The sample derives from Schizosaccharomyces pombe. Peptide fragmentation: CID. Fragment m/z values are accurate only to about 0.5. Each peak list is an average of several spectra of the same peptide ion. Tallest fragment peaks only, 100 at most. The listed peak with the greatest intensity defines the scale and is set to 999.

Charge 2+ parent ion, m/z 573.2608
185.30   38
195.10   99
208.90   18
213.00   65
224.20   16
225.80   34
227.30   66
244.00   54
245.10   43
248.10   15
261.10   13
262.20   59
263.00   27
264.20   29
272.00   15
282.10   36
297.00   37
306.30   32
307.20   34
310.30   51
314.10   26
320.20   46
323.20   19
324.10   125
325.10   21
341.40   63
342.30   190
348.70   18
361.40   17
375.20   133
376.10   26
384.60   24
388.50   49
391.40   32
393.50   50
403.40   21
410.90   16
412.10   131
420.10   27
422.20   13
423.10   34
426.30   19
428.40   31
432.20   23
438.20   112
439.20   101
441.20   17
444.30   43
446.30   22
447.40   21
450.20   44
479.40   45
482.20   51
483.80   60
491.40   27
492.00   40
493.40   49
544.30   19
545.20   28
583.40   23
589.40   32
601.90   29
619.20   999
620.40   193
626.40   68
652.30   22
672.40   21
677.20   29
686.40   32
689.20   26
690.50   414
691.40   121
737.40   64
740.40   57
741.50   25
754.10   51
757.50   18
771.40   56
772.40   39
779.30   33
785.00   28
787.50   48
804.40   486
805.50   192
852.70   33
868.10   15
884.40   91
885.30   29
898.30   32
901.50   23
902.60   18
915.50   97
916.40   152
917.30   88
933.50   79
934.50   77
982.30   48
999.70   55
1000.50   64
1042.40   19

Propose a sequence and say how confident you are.
DPENAPM[Oxidation]LDK
Chance of being right: 0.99

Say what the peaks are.
262.20 y2
375.20 y3
619.20 y5
690.50 y6
804.40 y7
933.50 y8
213.00 b2
342.30 b3
771.40 b7
884.40 b8
672.40 y6-H2O
915.50 y8-H2O
916.40 y8-NH3
195.10 b2-H2O
324.10 b3-H2O
438.20 b4-H2O
982.30 b9-NH3
314.10 a3
376.10 y3 iso1
691.40 y6 iso1
805.50 y7 iso1
885.30 b8 iso1
917.30 y8-NH3 iso1